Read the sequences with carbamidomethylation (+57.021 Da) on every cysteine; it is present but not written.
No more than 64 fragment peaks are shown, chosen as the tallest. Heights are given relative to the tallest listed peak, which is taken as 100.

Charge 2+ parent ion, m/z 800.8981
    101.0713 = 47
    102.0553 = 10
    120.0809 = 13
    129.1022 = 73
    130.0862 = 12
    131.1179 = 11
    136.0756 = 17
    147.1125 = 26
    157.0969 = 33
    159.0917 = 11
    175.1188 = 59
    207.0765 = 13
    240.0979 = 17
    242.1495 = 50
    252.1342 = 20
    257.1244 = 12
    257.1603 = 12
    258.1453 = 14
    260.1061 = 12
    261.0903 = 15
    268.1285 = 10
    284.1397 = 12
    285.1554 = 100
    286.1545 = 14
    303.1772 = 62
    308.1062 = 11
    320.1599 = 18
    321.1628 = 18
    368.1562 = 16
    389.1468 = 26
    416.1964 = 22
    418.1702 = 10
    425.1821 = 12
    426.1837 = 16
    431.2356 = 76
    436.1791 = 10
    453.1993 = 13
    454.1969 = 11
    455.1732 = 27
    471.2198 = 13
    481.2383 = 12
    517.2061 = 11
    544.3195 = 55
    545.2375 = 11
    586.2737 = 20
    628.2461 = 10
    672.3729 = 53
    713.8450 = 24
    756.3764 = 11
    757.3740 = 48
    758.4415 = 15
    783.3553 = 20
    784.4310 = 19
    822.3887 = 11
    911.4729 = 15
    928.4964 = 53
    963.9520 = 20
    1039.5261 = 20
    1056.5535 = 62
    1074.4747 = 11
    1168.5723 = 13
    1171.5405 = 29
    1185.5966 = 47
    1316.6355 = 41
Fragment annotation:
m/z 175.1188: y1
m/z 303.1772: y2
m/z 431.2356: y3
m/z 544.3195: y4
m/z 672.3729: y5
m/z 928.4964: y7
m/z 1056.5535: y8
m/z 1185.5966: y9
m/z 1316.6355: y10
m/z 157.0969: b1
m/z 285.1554: b2
m/z 416.1964: b3
m/z 545.2375: b4
m/z 911.4729: y7-NH3
m/z 1039.5261: y8-NH3
m/z 1168.5723: y9-NH3
m/z 713.8450: y11-H2O++
m/z 268.1285: b2-NH3
m/z 129.1022: a1
m/z 257.1603: a2
m/z 242.1495: int(QL)
m/z 257.1244: int(QQ)
m/z 260.1061: int(QM)
m/z 261.0903: int(ME)
m/z 389.1468: int(QME)
m/z 517.2061: int(QMEQ)
m/z 101.0713: imm. Q
m/z 102.0553: imm. E
Best hit: (+43.01)-LQMEQQQQLQQR
Assignment confidence: 0.99
Mods: carbamylation on the N-terminus; Elemental formula: C64H109N23O23S; Cleavages seen: 10 of 11; Species: Homo sapiens; Stretches of unproven order: none

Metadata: Sample origin: Homo sapiens. The peptides come from proteins digested with trypsin. Peptides were fragmented with HCD.